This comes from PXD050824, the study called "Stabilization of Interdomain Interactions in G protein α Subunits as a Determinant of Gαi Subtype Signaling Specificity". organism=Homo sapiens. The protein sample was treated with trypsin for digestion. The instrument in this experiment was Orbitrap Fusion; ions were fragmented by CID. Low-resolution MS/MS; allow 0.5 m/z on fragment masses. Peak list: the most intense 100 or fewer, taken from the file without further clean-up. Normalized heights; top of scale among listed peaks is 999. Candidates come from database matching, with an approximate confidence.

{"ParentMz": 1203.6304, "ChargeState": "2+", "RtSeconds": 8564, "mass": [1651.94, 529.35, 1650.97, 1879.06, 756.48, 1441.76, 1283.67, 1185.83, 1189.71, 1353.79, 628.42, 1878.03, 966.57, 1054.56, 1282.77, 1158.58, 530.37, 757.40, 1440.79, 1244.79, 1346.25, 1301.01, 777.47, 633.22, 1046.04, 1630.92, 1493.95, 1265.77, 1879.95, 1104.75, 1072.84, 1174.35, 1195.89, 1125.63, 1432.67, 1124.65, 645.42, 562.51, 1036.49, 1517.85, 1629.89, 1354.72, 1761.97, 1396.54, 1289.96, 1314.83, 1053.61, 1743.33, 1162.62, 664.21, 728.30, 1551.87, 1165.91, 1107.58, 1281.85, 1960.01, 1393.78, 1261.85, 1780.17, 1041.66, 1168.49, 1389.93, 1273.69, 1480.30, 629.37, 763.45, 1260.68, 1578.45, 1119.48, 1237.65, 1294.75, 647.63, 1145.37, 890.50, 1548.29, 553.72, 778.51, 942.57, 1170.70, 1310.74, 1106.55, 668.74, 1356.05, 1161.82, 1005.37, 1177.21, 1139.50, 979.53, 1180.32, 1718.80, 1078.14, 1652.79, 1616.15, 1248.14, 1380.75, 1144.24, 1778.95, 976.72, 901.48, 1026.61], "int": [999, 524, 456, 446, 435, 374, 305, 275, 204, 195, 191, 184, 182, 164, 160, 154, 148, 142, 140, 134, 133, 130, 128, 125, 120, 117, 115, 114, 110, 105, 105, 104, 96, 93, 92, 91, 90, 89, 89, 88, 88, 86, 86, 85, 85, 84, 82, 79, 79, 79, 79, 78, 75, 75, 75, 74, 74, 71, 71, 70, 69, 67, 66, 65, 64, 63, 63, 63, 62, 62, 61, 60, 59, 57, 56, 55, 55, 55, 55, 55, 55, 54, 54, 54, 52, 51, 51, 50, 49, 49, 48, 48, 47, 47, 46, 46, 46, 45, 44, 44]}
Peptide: [TMT6plex]-SPDVQPISASAAYILSEIC[Carbamidomethyl]R, confident, 99%
Molecular formula: C102[13C]4H173N26[15N]O34S; Monoisotopic mass: 2405.2464 Da; Error: -0.0 ppm; From protein: Ras GTPase-activating protein 2 (RASA2, Q15283); Position in protein: 336-355; Protein's organism: Homo sapiens; Measured neutral mass: 2405.246 Da
Assigned peaks:
ion	m/z
b3	529.35
b3 isotope	530.37
b4	628.42
b4 isotope	629.37
b5	756.48
b5 isotope	757.40
y6	777.47
y6 isotope	778.51
y7	890.50
b7	966.57
y8 or b8	1053.61
y9 or b9	1124.65
b11-NH3	1265.77
b11 or y11	1282.77
y12 or b12	1353.79
y13	1440.79
b14	1629.89
y15	1650.97
y16-NH3	1761.97
y16	1778.95
y17	1878.03